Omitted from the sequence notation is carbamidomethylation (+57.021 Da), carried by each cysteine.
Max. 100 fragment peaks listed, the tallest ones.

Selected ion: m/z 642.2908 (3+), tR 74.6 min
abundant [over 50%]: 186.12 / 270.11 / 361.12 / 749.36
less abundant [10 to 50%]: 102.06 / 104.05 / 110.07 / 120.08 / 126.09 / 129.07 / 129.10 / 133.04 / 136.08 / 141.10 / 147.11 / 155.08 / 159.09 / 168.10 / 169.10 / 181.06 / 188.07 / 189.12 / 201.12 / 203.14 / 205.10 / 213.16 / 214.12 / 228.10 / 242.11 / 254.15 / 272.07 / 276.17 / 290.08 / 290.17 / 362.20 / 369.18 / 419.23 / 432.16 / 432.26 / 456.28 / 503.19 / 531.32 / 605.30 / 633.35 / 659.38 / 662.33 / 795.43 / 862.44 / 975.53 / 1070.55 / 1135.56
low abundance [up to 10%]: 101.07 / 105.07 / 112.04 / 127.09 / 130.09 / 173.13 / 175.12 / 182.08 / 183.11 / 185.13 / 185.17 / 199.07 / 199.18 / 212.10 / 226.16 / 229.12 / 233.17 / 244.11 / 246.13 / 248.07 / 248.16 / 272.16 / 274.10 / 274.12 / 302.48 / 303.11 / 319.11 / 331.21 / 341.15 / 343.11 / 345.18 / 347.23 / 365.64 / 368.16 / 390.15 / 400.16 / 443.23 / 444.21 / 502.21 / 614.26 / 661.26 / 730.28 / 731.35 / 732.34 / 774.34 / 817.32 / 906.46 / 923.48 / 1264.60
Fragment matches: y1 +K at 147.11, y2 +T at 248.16, y3 +N at 362.20, y4 +G at 419.23, y5 +W at 605.30, y6 +G at 662.33, y7 +S at 749.36, y8 +I at 862.44, y9 +L at 975.53, y10 +C at 1135.56, y11 +E at 1264.60, b2 +[Acetyl]-SC at 290.08, b3 +A at 361.12, b4 +A at 432.16, b5 +A at 503.19, b7 +GT at 661.26, y1-H2O at 129.10, y1-NH3 at 130.09, y3-NH3 at 345.18, y7-H2O at 731.35, b2-H2O at 272.07, b3-H2O at 343.11, a1 at 102.06, internal AAA at 214.12, internal CAA at 303.11, immonium C(cam) at 133.04, immonium W at 159.09
ID: [Acetyl]-SCAAAGTECLISGWGNTK
P(correct): 90%
Competing matches: none found
Modified residues: acetylation on the N-terminus; Elemental formula: C79H125N23O29S2; Precursor mass error: +2.6 ppm; Bonds covered: 15 of 17; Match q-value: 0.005; Protein's organism: Sus scrofa; Residues the ladder does not order: S1-C2, G6-T7

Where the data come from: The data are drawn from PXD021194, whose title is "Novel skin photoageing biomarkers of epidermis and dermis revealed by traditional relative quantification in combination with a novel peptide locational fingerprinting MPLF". The material is from Homo sapiens. Recorded for this sample: material: skin epidermis. For digestion, trypsin was used. Acquired on Q Exactive with HCD.